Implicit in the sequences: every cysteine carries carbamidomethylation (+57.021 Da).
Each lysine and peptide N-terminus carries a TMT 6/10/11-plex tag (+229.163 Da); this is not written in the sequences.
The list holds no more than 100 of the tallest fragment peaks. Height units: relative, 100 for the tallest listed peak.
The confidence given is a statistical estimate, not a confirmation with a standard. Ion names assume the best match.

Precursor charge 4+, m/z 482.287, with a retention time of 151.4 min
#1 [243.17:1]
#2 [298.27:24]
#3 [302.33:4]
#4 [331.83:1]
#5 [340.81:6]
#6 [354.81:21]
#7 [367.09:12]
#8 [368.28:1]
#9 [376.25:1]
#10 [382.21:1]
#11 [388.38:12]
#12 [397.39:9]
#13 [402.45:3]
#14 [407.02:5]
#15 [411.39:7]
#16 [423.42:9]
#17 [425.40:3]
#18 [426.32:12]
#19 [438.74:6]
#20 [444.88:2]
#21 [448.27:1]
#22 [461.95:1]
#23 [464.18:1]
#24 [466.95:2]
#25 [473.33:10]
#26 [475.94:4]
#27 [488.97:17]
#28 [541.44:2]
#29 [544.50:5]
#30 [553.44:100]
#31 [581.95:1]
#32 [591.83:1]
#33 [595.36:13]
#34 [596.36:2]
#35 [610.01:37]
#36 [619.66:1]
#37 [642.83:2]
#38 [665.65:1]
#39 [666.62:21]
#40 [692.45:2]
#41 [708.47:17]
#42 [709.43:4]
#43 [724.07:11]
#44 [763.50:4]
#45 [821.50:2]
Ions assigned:
302.33	y3^2+
423.42	y5^2+
488.97	y6^2+
553.44	y7^2+
610.01	y8^2+
407.02	y8^3+
666.62	y9^2+
724.07	y10^2+
595.36	b3
298.27	b3^2+
708.47	b4
354.81	b4^2+
411.39	b5^2+
475.94	b6^2+
544.50	y7-18^2+
466.95	b6-18^2+
367.09	b1 or y4^2+
596.36	b3 isotope
709.43	b4 isotope
Peptide matches:
1. HLDLIEMLEAKR (0.99)
Theoretical neutral mass: 1925.1174 Da
Matched intensity: 78%
Protein: Structural maintenance of chromosomes protein 5 (SMC5, Q8IY18)
Residues: 259-270
Measured neutral mass: 1925.119 Da
Residues the ladder does not order: H1-L2, L8-E9, A10-R12

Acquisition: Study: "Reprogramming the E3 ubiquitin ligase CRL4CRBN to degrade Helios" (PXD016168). Organism of origin: Homo sapiens. Digestion of the proteins employed trypsin. Tandem mass spectra were obtained on Orbitrap Fusion Lumos by means of CID fragmentation. Fragment m/z values are accurate only to about 0.5.